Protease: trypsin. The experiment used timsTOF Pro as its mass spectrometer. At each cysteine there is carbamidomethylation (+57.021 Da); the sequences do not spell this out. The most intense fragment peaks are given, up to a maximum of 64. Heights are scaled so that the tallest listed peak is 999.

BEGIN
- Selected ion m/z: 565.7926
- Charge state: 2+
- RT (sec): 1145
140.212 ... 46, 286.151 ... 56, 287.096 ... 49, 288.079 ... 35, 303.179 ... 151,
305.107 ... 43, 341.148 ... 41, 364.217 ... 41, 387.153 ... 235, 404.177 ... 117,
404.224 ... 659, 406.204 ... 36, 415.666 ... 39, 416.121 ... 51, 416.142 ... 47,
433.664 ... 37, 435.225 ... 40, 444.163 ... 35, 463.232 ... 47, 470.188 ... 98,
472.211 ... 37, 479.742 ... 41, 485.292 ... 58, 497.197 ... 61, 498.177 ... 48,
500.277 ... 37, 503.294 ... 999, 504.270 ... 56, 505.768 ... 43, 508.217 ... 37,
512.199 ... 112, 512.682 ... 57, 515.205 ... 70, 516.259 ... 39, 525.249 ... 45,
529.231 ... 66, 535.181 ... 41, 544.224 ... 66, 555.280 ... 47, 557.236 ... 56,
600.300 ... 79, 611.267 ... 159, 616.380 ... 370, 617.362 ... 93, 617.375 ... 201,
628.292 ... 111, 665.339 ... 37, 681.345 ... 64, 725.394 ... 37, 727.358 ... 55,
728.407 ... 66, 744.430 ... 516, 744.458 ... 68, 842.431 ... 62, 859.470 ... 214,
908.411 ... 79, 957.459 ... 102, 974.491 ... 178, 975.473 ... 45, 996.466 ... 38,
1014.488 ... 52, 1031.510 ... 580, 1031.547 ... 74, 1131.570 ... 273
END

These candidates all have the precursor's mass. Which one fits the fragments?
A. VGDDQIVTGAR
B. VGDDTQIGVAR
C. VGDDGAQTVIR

A
Number of matched b and y ions: 13 for A, 6 for B and 8 for C.

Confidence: firm, 99%
Fragment ions: 286.151 -> y3-NH3, 303.179 -> y3, 387.153 -> b4, 404.224 -> y4, 416.142 -> internal-GDDQ, 485.292 -> y5-H2O, 497.197 -> b5-H2O, 498.177 -> b5-NH3, 503.294 -> y5, 515.205 -> b5, 516.259 -> y10++, 600.300 -> a6, 611.267 -> b6-NH3, 616.380 -> y6, 628.292 -> b6, 727.358 -> b7, 744.430 -> y7, 842.431 -> y8-NH3, 859.470 -> y8, 957.459 -> y9-NH3, 974.491 -> y9, 1014.488 -> y10-NH3, 1031.510 -> y10